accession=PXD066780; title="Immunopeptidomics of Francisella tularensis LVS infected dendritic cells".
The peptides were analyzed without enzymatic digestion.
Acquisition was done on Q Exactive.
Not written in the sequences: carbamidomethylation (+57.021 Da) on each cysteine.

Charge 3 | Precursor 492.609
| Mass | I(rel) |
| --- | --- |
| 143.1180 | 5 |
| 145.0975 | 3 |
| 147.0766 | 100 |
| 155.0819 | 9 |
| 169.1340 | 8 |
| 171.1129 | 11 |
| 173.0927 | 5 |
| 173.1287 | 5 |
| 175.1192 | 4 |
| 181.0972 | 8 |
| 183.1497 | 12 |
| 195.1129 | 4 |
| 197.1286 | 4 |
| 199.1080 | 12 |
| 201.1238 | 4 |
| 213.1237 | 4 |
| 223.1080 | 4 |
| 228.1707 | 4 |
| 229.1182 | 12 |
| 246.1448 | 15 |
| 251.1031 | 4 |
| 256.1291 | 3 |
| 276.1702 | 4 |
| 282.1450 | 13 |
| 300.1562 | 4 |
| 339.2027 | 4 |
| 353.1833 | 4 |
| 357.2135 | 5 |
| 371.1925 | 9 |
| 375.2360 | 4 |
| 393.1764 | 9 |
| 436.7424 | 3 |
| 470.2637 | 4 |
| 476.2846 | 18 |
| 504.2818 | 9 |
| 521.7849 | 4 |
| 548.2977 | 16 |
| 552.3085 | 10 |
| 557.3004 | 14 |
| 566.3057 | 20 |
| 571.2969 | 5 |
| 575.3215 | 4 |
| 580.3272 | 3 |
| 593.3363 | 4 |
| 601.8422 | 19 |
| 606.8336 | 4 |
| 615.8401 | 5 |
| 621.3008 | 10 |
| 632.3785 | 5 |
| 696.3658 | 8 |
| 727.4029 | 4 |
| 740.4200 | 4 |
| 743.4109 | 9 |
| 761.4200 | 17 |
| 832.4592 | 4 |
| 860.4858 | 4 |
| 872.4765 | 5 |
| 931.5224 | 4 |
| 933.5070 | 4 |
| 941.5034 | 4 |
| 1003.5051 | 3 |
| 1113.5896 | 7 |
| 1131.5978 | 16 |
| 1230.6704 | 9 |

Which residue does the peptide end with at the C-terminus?
Q = glutamine.

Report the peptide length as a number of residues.
It has 13 residues.

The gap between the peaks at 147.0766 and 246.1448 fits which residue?
Spacing 99.0682 -> valine (V), residue mass 99.0684.

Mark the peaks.
147.0766 y1 +Q | 246.1448 y2 +V | 228.1707 b2 +KV | 357.2135 b3 +E | 504.2818 b4 +F | 632.3785 b5 +K | 761.4200 b6 +E | 1131.5978 b10 | 566.3057 b10^2 | 1230.6704 b11 +V | 615.8401 b11^2 | 229.1182 y2-17 | 339.2027 b3-18 | 743.4109 b6-18 | 941.5034 b8-18 | 521.7849 b9-18^2 | 1113.5896 b10-18 | 557.3004 b10-18^2 | 606.8336 b11-18^2 | 476.2846 a4 | 143.1180 internal-AV-28 | 145.0975 internal-TA-28 | 155.0819 internal-TA-18 | 171.1129 internal-AV | 173.0927 internal-TA | 181.0972 internal-PT-18 | 199.1080 internal-PT | 276.1702 internal-FK | 282.1450 internal-PTT-18 | 300.1562 internal-PTT | 371.1925 internal-PTTA | 470.2637 internal-PTTAV

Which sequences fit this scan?
KVEFKEPTTAVVQ
Confidence: confident, 99%